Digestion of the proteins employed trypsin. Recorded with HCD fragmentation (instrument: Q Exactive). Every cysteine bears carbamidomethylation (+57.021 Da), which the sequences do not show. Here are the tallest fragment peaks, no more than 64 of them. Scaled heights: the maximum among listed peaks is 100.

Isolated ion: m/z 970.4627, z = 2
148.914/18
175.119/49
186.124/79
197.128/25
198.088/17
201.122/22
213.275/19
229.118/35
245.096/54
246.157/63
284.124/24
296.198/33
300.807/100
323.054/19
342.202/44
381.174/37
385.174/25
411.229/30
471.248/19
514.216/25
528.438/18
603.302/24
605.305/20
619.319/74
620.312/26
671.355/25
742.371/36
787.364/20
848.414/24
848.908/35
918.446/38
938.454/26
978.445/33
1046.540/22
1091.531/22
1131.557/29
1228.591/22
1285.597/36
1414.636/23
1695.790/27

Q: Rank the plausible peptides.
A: PM[Oxidation]PALEGHIFCNPVDAR
Estimated confidence: good, 90%
Not ruled out: P[Oxidation]MPALEGHIFCNPVDAR - speculative, 10%
The doubt is over which residue is modified.

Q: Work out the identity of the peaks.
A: 175.119 = y1, 246.157 = y2, 671.355 = y6, 978.445 = y8, 1091.531 = y9, 1228.591 = y10, 848.414 = y15++, 245.096 = b2, 605.305 = PALEGH internal, 848.908 = y15++ isotope

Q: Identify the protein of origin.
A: Xylulose kinase (Xylb, Q3MIF4), residues 312 to 328.

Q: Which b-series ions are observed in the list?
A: b2.

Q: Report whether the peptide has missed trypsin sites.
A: No missed sites.